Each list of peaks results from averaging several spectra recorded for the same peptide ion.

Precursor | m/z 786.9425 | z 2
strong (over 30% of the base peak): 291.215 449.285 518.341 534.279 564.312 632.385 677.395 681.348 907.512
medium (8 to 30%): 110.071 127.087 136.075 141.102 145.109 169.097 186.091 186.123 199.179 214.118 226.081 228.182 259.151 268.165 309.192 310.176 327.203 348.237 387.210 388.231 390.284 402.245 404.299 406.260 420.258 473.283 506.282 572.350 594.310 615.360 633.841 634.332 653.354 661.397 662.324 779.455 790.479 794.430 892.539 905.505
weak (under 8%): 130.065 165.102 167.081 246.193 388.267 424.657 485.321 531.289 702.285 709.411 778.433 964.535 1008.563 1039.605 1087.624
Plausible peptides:
#1 (itraq4)-NQFFLFNINK(itraq4) (confidence 99%)
Monoisotopic mass: 1571.8704 Da; Bond coverage: 8 of 9
Peak labels: [(291.215, "y1"), (518.341, "y3"), (632.385, "y4"), (779.455, "y5"), (892.539, "y6"), (1039.605, "y7"), (259.151, "b1"), (387.210, "b2"), (534.279, "b3"), (681.348, "b4"), (794.430, "b5"), (388.231, "y2-17"), (615.360, "y4-17"), (506.282, "a3"), (653.354, "a4"), (778.433, "prec-17^2"), (145.109, "whole tag")]

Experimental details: Sample: Plasmodium falciparum. Fragmentation: HCD.